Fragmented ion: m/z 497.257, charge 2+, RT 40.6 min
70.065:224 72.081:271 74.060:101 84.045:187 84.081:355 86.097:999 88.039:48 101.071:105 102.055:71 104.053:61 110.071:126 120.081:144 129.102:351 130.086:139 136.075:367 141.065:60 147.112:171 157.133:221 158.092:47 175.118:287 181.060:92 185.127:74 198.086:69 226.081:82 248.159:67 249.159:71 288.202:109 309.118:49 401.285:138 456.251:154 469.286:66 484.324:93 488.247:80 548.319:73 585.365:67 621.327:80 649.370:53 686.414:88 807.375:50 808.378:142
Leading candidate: QDTTM[Oxidation]LIR [0.99]
Mods: oxidation on M5
Formula: C40H72N12O15S
Calculated monoisotopic mass: 992.4961 Da
Intensity explained: 42%
Cleavages seen: 5 of 7
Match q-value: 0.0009
Source protein: BLNK (MEDL_15375, A0A8S3R6I0)
Ion assignments: 74.060: immonium T; 84.045: immonium Q-NH3; 86.097: immonium L/I; 88.039: immonium D; 101.071: a1; 104.053: immonium M; 158.092: y1-NH3; 175.118: y1; 226.081: b2-H2O; 288.202: y2; 401.285: y3; 484.324: y4-CH4SO; 488.247: p-H2O 2+; 548.319: y4; 649.370: y5; 686.414: y6-CH4SO

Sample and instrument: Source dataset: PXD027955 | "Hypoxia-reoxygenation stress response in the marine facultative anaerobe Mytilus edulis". The specimen is from Mytilus edulis. Recorded for this sample: material: digestive gland mitochondria; extract: phosphoprotein enrichment; treatment: hypoxia-reoxygenation (10 min anoxia, 15 min reoxygenation). enzyme=trypsin. Mass spectrometer: Q Exactive.